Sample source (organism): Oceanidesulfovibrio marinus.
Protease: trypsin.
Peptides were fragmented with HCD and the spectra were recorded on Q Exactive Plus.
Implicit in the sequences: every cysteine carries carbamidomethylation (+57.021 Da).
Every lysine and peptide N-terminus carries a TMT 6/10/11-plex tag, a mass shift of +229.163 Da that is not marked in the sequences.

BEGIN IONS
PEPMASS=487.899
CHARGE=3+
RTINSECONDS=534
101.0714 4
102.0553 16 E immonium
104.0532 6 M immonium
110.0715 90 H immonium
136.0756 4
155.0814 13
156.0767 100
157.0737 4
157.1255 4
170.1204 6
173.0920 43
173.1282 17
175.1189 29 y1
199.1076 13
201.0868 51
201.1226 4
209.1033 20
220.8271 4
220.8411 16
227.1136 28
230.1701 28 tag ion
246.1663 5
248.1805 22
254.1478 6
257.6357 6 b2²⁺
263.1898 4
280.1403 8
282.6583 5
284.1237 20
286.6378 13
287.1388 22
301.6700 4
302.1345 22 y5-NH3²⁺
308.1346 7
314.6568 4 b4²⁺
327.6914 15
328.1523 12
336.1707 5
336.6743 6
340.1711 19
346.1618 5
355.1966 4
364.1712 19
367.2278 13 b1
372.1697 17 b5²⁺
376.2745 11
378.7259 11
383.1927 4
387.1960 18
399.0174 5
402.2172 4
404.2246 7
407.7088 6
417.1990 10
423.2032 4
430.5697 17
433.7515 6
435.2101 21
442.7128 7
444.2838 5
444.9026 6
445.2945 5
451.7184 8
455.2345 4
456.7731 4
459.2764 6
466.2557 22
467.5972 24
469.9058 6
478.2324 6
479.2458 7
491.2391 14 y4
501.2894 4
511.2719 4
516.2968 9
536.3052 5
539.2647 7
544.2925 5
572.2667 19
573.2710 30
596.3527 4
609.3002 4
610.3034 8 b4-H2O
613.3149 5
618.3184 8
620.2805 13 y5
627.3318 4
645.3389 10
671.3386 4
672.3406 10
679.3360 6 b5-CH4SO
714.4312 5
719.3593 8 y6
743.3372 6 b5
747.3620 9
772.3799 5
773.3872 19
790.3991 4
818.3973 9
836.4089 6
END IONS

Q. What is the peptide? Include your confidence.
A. HM[Oxidation]GGDVENMAR
Confidence: very strong, 99%
Not ruled out: -

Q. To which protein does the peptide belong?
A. Malto-oligosyltrehalose synthase (treY, A0ABX6NFD4), residues 430 to 440.

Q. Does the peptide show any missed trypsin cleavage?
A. Zero missed sites.

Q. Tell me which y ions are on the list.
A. y1, y4, y5 and y6.

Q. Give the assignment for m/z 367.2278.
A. The signal at m/z 367.2278 is annotated b1: the first residue (H), charge 1+.